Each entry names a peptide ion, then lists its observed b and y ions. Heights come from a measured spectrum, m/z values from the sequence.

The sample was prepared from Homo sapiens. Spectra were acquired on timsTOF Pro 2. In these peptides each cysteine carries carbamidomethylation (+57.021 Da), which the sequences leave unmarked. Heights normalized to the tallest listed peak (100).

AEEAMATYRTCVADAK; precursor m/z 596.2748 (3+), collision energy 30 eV
218.150,28 y(2); 332.160,36 y(6)++; 503.282,16 y(5); 542.266,35 y(9)++; 592.790,45 y(10)++
628.309,46 y(11)++; 693.829,75 y(12)++; 729.347,66 y(13)++; 764.361,16 y(7); 793.869,100 y(14)++
858.390,36 y(15)++

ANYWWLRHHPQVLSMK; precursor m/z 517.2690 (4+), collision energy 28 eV
278.153,23 y(2); 349.151,27 b(3); 365.185,19 y(3); 401.728,100 y(7)++; 470.258,26 y(8)++
478.269,18 y(4); 538.787,49 y(9)++; 577.338,45 y(5); 616.838,19 y(10)++; 632.810,8 b(9)++
673.380,27 y(11)++; 681.336,25 b(10)++; 705.396,28 y(6); 745.365,21 b(11)++; 766.419,35 y(12)++
794.900,20 b(12)++; 802.449,30 y(7); 851.442,26 b(13)++; 859.459,26 y(13)++; 939.508,21 y(8)
940.991,17 y(14)++; 1076.567,15 y(9); 1127.553,6 b(8)

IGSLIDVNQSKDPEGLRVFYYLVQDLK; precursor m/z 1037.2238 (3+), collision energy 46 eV
258.145,54 b(3); 371.229,100 b(4); 375.224,18 y(3); 484.313,54 b(5); 503.282,51 y(4)
599.340,40 b(6); 920.504,14 y(15)++; 1041.562,20 y(8); 1085.581,67 y(18)++; 1149.610,59 y(19)++
1206.632,70 y(20)++; 1270.664,42 b(12); 1287.698,37 y(10); 1313.679,26 y(22)++; 1426.763,56 y(24)++
1482.279,35 b(26)++

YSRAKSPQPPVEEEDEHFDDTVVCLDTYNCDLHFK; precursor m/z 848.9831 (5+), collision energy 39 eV
294.181,66 y(2); 407.204,35 b(3); 410.195,60 y(6)++; 431.240,99 y(3); 459.743,84 b(8)++
508.270,78 b(9)++; 544.324,58 y(4); 599.271,67 y(9)++; 606.336,70 b(5); 656.785,69 y(10)++
659.351,75 y(5); 670.852,100 b(12)++; 693.368,60 b(6); 713.327,59 y(11)++; 735.373,58 b(13)++
793.342,74 y(12)++; 799.894,72 b(14)++; 819.382,77 y(6); 842.877,44 y(13)++; 857.408,55 b(15)++
918.479,83 b(8); 933.425,42 y(7); 1000.448,14 y(16)++; 1096.488,16 y(8); 1197.536,47 y(9)
1279.078,47 b(22)++; 1312.563,33 y(10); 1328.612,67 b(23)++; 1408.627,44 b(24)++; 1585.677,33 y(12)

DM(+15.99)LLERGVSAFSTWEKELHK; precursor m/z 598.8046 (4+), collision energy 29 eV
263.070,65 b(2); 284.172,60 y(2); 327.700,100 y(5)++; 376.154,46 b(3); 397.256,41 y(3)
485.261,63 y(7)++; 509.255,31 b(9)++; 526.298,45 y(4); 535.785,52 y(8)++; 579.301,55 y(9)++
618.280,28 b(5); 652.835,77 y(10)++; 654.393,44 y(5); 688.354,65 y(11)++; 731.870,48 y(12)++
781.404,63 y(13)++; 783.436,55 y(6); 831.403,28 b(7); 930.471,35 b(8); 952.487,26 y(16)++
969.515,31 y(7); 998.478,47 b(17)++; 1157.595,23 y(9); 1235.609,21 b(11)

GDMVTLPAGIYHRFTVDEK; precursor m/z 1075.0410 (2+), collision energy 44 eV
304.096,99 b(3); 403.165,75 b(4); 504.212,100 b(5); 591.298,23 y(5); 617.296,66 b(6)
1532.786,49 y(13)